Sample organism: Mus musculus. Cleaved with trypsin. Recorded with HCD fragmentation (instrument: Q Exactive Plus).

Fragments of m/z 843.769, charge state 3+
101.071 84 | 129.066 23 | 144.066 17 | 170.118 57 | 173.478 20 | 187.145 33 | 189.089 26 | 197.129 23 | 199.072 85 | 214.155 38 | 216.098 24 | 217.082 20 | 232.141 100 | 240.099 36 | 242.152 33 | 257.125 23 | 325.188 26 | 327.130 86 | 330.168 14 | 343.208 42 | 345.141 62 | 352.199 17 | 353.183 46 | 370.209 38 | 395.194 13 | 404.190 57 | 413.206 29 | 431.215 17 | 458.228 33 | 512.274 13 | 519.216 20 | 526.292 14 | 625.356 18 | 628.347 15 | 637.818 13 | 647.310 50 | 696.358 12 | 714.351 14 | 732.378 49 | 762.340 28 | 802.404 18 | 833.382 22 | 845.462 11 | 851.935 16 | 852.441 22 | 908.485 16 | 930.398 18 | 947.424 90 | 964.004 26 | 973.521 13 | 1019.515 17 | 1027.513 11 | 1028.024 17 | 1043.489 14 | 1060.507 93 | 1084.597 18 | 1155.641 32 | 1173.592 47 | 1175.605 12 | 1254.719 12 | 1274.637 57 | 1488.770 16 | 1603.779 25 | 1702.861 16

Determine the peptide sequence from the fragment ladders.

The precursor's neutral mass is 2528.285 Da, given m/z 843.769 and charge 3+.

y series from the C-terminal end, starting value H2O + H+ (19.018):
y2 232.141: +213.123 = a gap, perhaps G + R, or N + V
y4 404.190: +172.049 = a gap, perhaps D + G
y5 519.216: +115.026 = D
y6 647.310: +128.094 = K
y7 762.340: +115.030 = D
y8 833.382: +71.042 = A
y9 947.424: +114.042 = N
y10 1060.507: +113.083 = L/I
y11 1173.592: +113.085 = L/I
y12 1274.637: +101.045 = T
y ion 1488.770: +214.133 = a gap, perhaps L/I + T
y ion 1603.779: +115.009 = D
y ion 1702.861: +99.082 = V
Subtracting the last y ion from MH+: 826.43 = a gap of unknown composition

The b-ion series, read from the N-terminus, with a start of 1.007 (one proton):
b2 217.082: +216.075 = a gap, perhaps D + T, or E + S
b3 345.141: +128.059 = Q
b4 458.228: +113.087 = L/I
b6 714.351: +256.123 = perhaps Q + Q

Given the precursor mass, the b ion at 714.351 and the y ion at 1702.861 break bonds that are 113.09 apart: L/I

Reading, N- to C-terminus: <216.075>QL<256.123>LVD<214.133>TLLNADKD<172.049><213.123> (unresolved stretches are given as masses). L is written for L/I.

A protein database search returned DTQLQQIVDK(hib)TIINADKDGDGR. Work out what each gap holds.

DT accounts for the 216.075 gap (calc. 216.075).
QQ accounts for the 256.123 gap (calc. 256.117).
K(hib) accounts for the 214.133 gap (calc. 214.132).
GD accounts for the 172.049 gap (calc. 172.048).
GR accounts for the 213.123 gap (calc. 213.123).
Whole peptide: calculated 2528.272 Da, measured 2528.285.

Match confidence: 0.90
Peaks accounted for:
immonium Q: 101.071
a2+: 189.089
b2-H2O+: 199.072
int QL-CO: 214.155
b2+: 217.082
y2+: 232.141
int QL: 242.152
int QQ: 257.125
b3-H2O+: 327.130
int DK(hib): 330.168
b3+: 345.141
int QLQ: 370.209
y4+: 404.190
int DK(hib)T-H2O: 413.206
int DK(hib)T: 431.215
b4+: 458.228
y5+: 519.216
y12++: 637.818
y6+: 647.310
b6+: 714.351
y7+: 762.340
y14++: 802.404
y8+: 833.382
y15++: 851.935
y15++ 13C: 852.441
y16++: 908.485
y9-NH3+: 930.398
y9+: 947.424
y17-NH3++: 964.004
y18-NH3++: 1028.024
y10-NH3+: 1043.489
y10+: 1060.507
y11+: 1173.592
y12+: 1274.637
y13+: 1488.770
y14+: 1603.779
y15+: 1702.861